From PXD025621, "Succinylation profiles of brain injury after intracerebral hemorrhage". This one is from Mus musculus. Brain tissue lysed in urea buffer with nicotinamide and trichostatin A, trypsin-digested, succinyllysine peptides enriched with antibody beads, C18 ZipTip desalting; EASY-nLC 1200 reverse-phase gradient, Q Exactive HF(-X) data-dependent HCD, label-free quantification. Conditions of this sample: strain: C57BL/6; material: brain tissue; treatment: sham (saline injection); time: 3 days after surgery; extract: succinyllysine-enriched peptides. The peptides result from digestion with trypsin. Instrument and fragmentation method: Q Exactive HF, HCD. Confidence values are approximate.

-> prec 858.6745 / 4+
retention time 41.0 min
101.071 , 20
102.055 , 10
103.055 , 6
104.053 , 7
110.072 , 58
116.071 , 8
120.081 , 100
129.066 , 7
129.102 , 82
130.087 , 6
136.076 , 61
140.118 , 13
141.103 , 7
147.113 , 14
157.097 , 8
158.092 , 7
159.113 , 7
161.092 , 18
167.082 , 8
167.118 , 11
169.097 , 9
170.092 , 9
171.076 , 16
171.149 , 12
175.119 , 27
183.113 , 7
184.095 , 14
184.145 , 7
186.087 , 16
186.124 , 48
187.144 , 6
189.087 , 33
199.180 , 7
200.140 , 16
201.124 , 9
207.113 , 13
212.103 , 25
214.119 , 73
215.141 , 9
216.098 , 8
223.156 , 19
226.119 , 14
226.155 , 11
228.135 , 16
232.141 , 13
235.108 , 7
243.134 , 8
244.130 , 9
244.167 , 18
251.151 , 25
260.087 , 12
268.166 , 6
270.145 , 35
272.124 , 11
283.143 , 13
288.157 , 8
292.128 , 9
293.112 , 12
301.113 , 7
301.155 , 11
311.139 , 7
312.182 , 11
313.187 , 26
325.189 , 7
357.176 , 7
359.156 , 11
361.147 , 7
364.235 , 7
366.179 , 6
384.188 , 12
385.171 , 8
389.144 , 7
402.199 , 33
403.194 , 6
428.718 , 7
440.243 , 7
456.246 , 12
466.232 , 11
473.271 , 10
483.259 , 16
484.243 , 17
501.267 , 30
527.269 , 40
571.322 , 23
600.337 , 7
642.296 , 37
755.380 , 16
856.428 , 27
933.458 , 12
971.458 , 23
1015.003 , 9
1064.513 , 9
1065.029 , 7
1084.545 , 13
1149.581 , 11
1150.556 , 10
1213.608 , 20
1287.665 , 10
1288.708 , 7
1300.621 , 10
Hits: {"TSVNVVGDSFGAGIVYHLSK(succ)SELDTIDSQHR": "99%"}
Modified residues: succinylation on K20
Elemental formula: C148H231N41O53
Theoretical neutral mass: 3430.6641 Da
Precursor error: +1.4 ppm
Bonds covered: 20 of 30
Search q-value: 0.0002
Neutral mass: 3430.669 Da
Ions assigned: 120.081 (immonium F), 129.102 (VG-CO internal), 214.119 (VN internal), 136.076 (immonium Y), 110.072 (immonium H), 186.124 (VN-CO internal), 527.269 (y4), 642.296 (y5), 270.145 (b3-H2O), 402.199 (b4), 189.087 (b2), 501.267 (b5), 175.119 (y1), 856.428 (y7), 313.187 (VNV internal), 251.151 (HL internal), 971.458 (y8), 1213.608 (y21++), 101.071 (immonium Q), 223.156 (HL-CO internal), 161.092 (a2), 484.243 (b5-NH3), 483.259 (b5-H2O), 171.076 (b2-H2O), 186.087 (GAG internal), 755.380 (y6), 207.113 (SF-CO internal), 1084.545 (y9), 933.458 (y15++), 260.087 (GDS internal), 384.188 (b4-H2O), 272.124 (VGD internal), 312.182 (y2), 1149.581 (y19++), 359.156 (VGDS internal), 102.055 (immonium E), 1300.621 (y11), 473.271 (a5), 292.128 (SFG internal), 1015.003 (y16++), 1064.513 (y17++), 215.141 (TI internal), 201.124 (LS internal), 157.097 (VG internal), 288.157 (b3), 385.171 (b4-NH3), 243.134 (EL internal), 216.098 (SQ internal), 129.066 (GA internal), 158.092 (y1-NH3), 183.113 (LS-H2O internal), 600.337 (b6), 428.718 (y7++), 440.243 (y3), 235.108 (SF internal), 187.144 (TI-CO internal)